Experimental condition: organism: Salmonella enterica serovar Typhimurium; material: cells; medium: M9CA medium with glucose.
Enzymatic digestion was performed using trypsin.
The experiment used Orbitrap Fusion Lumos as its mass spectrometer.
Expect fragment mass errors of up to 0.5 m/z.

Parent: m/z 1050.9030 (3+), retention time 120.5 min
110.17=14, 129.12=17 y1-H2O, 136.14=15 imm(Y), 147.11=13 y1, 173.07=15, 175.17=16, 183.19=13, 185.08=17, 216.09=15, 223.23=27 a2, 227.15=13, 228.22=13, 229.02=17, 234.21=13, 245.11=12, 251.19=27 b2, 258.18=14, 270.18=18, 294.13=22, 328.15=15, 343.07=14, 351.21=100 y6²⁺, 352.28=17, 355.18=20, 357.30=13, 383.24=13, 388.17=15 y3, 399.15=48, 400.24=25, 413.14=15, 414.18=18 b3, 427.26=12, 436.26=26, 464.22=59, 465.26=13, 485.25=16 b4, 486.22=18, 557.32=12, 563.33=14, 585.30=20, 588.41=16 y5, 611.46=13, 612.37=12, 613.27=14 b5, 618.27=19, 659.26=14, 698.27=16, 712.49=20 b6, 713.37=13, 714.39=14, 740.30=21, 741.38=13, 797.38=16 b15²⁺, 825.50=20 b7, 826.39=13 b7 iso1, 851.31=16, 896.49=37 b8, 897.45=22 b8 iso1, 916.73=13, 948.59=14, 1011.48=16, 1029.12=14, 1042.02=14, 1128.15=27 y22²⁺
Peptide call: HIYAQVIAPN[Deamidated]GSEVLVAASTVEKAIAEQLK
Certainty: weak